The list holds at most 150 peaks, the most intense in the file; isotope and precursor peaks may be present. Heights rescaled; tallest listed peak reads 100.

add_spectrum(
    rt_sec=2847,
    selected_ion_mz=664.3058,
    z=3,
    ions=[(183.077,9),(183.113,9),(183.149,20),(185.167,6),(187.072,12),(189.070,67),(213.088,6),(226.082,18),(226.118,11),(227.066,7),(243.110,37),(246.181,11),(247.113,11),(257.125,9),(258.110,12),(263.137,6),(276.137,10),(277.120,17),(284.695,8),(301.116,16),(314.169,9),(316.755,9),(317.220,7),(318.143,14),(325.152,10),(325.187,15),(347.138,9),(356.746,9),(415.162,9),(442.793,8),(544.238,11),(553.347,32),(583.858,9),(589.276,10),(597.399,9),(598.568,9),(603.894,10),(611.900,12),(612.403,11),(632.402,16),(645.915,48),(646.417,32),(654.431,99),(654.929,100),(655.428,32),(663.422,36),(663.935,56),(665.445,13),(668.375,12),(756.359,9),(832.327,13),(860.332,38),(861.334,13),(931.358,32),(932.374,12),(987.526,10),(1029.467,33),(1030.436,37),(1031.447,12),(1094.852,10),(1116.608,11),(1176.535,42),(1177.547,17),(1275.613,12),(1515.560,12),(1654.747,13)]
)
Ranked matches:
1. GMVGENQVFDDMDHVAVK - very likely
Molecular formula: C84H131N23O29S2
Explained intensity: 19%
Bonds covered: 8 of 17
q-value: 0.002
Observed mass: 1989.896 Da
Specificity: one end was not made by the enzyme
Stretches of unproven order: G1-M2, V3-Q7, D10-M12, H14-V15, V17-K18
Peak annotations:
189.070	b2
246.181	y2
301.116	internal GEN
317.220	y3
553.347	y5
668.375	y6
1029.467	y9
1176.535	y10
1177.547	y10 iso1
1275.613	y11

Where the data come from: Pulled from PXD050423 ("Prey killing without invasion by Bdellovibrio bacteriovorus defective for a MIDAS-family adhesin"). Experimental condition: organism: Escherichia coli prey with Bdellovibrio bacteriovorus predator; strain: B. bacteriovorus HD100 Δbd0875 on E. coli S17-1; material: empty bdelloplasts enriched by Percoll gradient; genotype: predator deletion of bd0875 (MIDAS adhesin). Peptides were generated by digestion with trypsin. How were the spectra acquired? On Q Exactive, using HCD.